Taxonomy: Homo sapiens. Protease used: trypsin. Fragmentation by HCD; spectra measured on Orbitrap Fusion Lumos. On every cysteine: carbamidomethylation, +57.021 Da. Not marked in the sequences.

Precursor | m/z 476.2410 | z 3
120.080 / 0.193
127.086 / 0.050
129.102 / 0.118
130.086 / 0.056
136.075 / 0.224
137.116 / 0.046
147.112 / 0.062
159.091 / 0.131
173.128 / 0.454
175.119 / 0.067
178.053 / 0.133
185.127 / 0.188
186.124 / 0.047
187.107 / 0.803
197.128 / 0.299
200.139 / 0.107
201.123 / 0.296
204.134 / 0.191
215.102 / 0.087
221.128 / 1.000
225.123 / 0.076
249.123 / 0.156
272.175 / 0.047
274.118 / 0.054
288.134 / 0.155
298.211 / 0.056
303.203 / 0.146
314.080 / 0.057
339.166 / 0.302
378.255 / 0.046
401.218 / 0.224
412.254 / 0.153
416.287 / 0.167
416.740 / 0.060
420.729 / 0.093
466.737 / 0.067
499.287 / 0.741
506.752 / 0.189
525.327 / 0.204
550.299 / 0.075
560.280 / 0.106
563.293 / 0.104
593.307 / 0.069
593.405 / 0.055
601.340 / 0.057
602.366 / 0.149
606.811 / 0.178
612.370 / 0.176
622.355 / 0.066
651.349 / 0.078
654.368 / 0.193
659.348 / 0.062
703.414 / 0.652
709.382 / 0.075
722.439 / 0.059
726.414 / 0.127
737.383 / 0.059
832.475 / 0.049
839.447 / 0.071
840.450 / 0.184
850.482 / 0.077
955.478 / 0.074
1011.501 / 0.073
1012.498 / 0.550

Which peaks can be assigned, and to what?
mz,ion
187.11,a2
1012.50,y8
525.33,y4
654.37,y5
120.08,immonium F
506.75,y8^2
185.13,y1
840.45,y6
606.81,y10^2
159.09,immonium W
563.29,y9^2
420.73,y6^2
215.10,b2
955.48,y7
378.26,y3

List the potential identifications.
{"DVSLGDWEFGK[Label:13C(6)15N(2)]R[Label:13C(6)15N(4)]": "99%"}

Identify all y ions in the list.
y1, y3, y4, y5, y6, y7, y8, y9 and y10.

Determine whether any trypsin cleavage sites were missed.
No missed cleavages.

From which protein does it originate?
182 kDa tankyrase-1-binding protein (TNKS1BP1, Q9C0C2), residues 880 to 891.

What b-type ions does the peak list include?
b2.